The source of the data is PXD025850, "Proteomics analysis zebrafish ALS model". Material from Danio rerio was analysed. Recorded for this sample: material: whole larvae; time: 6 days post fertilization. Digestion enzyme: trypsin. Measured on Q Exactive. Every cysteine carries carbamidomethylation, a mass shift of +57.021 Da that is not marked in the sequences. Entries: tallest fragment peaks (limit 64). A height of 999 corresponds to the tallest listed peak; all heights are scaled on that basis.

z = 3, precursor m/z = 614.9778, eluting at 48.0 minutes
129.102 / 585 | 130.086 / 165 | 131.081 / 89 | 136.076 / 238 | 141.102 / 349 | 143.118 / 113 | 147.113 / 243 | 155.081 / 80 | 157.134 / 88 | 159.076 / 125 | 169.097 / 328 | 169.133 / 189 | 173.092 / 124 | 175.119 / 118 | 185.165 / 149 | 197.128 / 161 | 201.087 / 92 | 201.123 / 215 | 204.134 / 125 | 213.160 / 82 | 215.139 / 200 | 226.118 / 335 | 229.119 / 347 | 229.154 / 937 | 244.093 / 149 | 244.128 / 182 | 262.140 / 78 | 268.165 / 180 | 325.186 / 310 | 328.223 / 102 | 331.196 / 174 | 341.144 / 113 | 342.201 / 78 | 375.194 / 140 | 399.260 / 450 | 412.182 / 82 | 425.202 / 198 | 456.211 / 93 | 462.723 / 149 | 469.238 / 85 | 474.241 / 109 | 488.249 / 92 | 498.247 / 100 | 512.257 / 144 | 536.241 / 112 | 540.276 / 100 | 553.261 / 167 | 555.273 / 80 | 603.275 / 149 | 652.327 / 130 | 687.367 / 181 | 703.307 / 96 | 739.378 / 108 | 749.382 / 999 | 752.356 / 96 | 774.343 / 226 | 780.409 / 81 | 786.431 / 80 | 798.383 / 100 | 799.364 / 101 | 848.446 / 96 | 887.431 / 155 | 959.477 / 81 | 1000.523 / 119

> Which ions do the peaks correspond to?
147.113 [y1 +K] | 262.140 [y2 +D] | 425.202 [y3 +Y] | 553.261 [y4 +Q] | 652.327 [y5 +V] | 749.382 [y6 +P] | 375.194 [y6++] | 848.446 [y7 +V] | 169.097 [b2 +AP] | 412.182 [b4 +QD] | 540.276 [b5 +K] | 752.356 [b7 +PD] | 498.247 [b9++ +DK] | 129.102 [y1-H2O] | 130.086 [y1-NH3] | 244.128 [y2-H2O] | 141.102 [a2] | 325.186 [int PVQ] | 341.144 [int PQD] | 456.211 [int DKPD] | 469.238 [int PQDK] | 488.249 [int PVQY] | 555.273 [int PDDKV] | 603.275 [int PVQYD] | 136.076 [imm Y]

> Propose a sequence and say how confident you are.
APQDKPDDKVPVQYDK, probability 0.99
Likely also present: VEIIANDQGNR (2+), giving 175.119 [y1] | 229.119 [b2] | 342.201 [b3] | 474.241 [y4] | 703.307 [y6] | 774.343 [y7] | 887.431 [y8]